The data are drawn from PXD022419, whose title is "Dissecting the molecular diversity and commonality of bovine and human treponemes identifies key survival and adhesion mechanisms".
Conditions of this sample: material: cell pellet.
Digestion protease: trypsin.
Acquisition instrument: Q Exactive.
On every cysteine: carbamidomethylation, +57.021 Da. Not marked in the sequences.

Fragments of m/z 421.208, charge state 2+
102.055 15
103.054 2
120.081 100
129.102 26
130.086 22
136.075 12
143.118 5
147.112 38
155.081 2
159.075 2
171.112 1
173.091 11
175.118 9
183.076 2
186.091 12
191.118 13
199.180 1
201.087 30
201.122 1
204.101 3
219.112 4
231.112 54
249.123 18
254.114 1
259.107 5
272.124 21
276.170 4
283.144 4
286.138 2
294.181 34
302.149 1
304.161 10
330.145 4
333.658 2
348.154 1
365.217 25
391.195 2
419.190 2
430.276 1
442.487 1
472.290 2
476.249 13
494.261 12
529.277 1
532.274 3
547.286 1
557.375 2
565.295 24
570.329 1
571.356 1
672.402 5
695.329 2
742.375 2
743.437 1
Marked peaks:
147.11  y(1) +K
294.18  y(2) +F
365.22  y(3) +A
494.26  y(4) +E
565.30  y(5) +A
348.15  b(3) +EFA
129.10  y(1)-H2O
130.09  y(1)-NH3
276.17  y(2)-H2O
476.25  y(4)-H2O
547.29  y(5)-H2O
259.11  b(2)-H2O
330.15  b(3)-H2O
102.06  a(1)
249.12  a(2)
173.09  internal-AE-CO
183.08  internal-AE-H2O
191.12  internal-FA-CO
201.09  internal-AE
219.11  internal-FA
254.11  internal-AEA-H2O
272.12  internal-AEA
419.19  internal-FAEA
120.08  immonium F
Putative peptide: EFAEAFK - high, 99%
PTMs: none; Molecular formula: C40H56N8O12; Calculated monoisotopic mass: 840.4018 Da; Intensity explained: 74%; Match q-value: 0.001; Protein: Alcohol dehydrogenase iron-type/glycerol dehydrogenase GldA domain-containing protein (HMPREF9195_01866, A0AA87NKV4); Precursor neutral mass: 840.401 Da; Order not fixed by the main ion series: E1-F2